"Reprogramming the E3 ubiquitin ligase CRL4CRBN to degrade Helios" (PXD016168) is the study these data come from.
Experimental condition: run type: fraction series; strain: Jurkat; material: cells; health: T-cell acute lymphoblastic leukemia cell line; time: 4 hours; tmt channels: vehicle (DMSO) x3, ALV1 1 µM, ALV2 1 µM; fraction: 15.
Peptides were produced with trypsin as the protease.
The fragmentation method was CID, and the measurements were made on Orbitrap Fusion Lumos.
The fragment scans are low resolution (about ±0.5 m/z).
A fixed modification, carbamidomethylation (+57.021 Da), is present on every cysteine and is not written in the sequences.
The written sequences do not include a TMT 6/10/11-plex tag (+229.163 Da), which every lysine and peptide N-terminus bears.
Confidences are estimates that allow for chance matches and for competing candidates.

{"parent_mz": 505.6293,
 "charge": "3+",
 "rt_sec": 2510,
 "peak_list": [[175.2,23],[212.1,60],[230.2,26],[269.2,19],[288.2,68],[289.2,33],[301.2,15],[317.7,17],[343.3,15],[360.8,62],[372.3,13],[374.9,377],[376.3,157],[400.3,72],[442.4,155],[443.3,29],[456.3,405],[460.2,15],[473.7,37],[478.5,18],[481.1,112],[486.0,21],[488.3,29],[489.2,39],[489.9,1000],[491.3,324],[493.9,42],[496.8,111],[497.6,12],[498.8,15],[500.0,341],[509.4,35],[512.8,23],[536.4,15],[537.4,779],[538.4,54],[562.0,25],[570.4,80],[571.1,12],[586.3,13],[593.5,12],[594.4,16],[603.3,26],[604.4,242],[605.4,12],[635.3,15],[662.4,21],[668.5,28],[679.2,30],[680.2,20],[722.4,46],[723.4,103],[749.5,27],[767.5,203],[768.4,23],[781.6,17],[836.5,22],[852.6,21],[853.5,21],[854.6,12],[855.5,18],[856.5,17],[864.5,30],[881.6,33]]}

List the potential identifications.
- AVHPNYLDK - almost certain, 99%

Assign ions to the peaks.
b5++ (374.9) | y1 (376.3) | b2 (400.3) | b6++ (456.3) | y6-H2O++ or y6-NH3++ (481.1) | y6++ (489.9) | y2 (491.3) | precursor-H2O+++ (500.0) | a3 (509.4) | b7++ (512.8) | b3 (537.4) | b3 iso1 (538.4) | b8++ (570.4) | y3 (604.4) | y3 iso1 (605.4) | y4 (767.5) | y4 iso1 (768.4) | y5-NH3 (864.5) | y5 (881.6)

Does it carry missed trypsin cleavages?
None.